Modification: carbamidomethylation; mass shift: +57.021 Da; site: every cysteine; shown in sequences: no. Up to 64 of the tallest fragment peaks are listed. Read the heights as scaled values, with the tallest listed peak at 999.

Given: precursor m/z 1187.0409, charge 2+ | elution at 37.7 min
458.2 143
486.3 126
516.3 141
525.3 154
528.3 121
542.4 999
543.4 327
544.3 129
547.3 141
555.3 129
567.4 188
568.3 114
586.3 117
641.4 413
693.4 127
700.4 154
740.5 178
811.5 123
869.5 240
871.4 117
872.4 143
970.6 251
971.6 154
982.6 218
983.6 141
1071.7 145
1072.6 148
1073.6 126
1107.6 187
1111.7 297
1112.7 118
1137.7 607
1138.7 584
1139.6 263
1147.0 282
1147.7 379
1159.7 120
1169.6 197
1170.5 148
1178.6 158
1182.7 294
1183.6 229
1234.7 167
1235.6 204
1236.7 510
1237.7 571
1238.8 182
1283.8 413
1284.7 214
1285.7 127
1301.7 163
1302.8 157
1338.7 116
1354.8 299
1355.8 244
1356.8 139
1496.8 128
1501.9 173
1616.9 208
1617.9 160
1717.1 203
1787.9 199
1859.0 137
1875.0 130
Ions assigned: 542.4 = y6, 641.4 = y7, 740.5 = y8, 869.5 = y9, 982.6 = y10, 1111.7 = y11, 1182.7 = y12, 1283.8 = y13, 1354.8 = y14, 1501.9 = y15, 1616.9 = y16, 1875.0 = y18, 872.4 = b7, 525.3 = y6-NH3, 543.4 = y6+i, 983.6 = y10+i, 1112.7 = y11+i, 1183.6 = y12+i, 1284.7 = y13+i, 1355.8 = y14+i, 1617.9 = y16+i
Proposed sequence: YGMM(ox)EEDFATAELEVVPAGAAR (0.55) or YGM(ox)MEEDFATAELEVVPAGAAR (0.45)
The fragments leave the site open.
Precursor neutral mass: 2372.067 Da

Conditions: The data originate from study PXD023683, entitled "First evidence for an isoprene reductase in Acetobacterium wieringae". Conditions of this sample: organism: enrichment culture (Acetobacterium wieringae and Comamonas sp.); material: cells; medium: H2/bicarbonate minimal medium; treatment: isoprene; time: 10 days. Protease for the digest: trypsin. The instrument in this experiment was Orbitrap Fusion Lumos; ions were fragmented by HCD. Fragments were measured at unit resolution, so match them within 0.5 m/z.